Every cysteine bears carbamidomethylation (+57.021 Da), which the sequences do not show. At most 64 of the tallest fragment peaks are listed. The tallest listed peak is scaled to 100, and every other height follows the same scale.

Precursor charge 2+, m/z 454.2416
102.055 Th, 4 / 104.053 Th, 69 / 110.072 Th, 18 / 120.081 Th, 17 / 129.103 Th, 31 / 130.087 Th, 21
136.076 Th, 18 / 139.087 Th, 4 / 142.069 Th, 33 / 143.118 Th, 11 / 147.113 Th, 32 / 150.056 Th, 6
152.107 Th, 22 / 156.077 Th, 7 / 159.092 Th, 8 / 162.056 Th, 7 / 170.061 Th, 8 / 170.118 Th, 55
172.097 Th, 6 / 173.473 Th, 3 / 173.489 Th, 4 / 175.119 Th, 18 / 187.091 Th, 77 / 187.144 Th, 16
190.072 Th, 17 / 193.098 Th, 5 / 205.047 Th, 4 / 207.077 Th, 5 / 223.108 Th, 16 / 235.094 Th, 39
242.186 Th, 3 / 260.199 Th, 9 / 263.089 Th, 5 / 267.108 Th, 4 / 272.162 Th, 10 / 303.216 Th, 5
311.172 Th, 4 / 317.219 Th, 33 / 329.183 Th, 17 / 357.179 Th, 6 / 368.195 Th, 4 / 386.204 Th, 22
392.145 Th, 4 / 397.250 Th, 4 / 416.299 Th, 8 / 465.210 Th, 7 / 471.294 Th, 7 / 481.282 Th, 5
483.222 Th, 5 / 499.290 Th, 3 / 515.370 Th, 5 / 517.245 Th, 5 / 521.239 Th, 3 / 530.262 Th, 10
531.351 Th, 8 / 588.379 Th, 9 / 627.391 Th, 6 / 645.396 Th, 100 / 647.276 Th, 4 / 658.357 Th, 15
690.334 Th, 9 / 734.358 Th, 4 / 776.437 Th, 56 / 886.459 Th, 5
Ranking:
1) MMGGK(hib)GLK (very likely, 90%)
PTMs: hydroxyisobutyrylation on K5 | Chemical formula: C38H70N10O11S2 | Theoretical neutral mass: 906.4667 Da | Precursor error: +2.1 ppm | Explained intensity: 46% | Stretches of unproven order: none
Annotated peaks: 104.053 (immonium M) | 129.103 (y1-H2O) | 130.087 (y1-NH3) | 147.113 (y1) | 235.094 (a2) | 242.186 (y2-H2O) | 260.199 (y2) | 263.089 (b2) | 317.219 (y3) | 329.183 (int(GGK(hib))) | 386.204 (int(GGK(hib)G)) | 531.351 (y4) | 588.379 (y5) | 645.396 (y6) | 776.437 (y7)

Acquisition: Biological source: Mus musculus. The protease here was trypsin. Fragmentation was carried out by HCD, with Q Exactive Plus as the instrument.